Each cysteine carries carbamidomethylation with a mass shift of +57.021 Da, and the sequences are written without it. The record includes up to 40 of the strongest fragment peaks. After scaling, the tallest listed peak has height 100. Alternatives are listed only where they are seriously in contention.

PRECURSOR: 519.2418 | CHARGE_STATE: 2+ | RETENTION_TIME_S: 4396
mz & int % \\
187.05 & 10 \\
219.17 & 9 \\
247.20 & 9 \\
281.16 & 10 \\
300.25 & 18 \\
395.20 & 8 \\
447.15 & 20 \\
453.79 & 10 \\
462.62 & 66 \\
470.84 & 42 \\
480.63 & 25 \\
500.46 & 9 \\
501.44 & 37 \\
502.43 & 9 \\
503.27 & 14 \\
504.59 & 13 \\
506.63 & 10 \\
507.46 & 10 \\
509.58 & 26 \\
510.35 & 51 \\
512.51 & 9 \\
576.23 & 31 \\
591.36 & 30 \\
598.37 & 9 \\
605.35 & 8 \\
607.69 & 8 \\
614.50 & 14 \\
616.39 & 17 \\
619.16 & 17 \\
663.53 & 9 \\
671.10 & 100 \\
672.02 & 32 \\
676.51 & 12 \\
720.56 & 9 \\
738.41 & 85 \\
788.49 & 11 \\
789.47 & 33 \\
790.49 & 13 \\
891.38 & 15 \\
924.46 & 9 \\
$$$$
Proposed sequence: [Acetyl]-AGEFESVEK
Probability correct: 99%
Competing matches: none in contention
Modified residues: acetylation on the N-terminus | Theoretical neutral mass: 1036.4713 Da | Precursor error: -2.2 ppm | Bond coverage: 5 of 8 | Neutral mass: 1036.469 Da | Residues the ladder does not order: G2-E3, S6-E8
Peak identities: 300.25 is b3 | 447.15 is b4 | 462.62 is y8^2+ | 510.35 is parent-18^2+ | 576.23 is b5 | 591.36 is y5 | 738.41 is y6 | 891.38 is b8 | 924.46 is y8

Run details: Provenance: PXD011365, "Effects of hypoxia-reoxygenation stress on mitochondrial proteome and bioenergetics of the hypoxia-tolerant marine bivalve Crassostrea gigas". Sample organism: Magallana gigas. Recorded for this sample: material: gill mitochondria; extract: phosphoprotein-enriched mitochondrial proteins. Protein digestion was performed with trypsin. Peptide fragmentation: CID. MS2 resolution: low (0.5 m/z tolerance).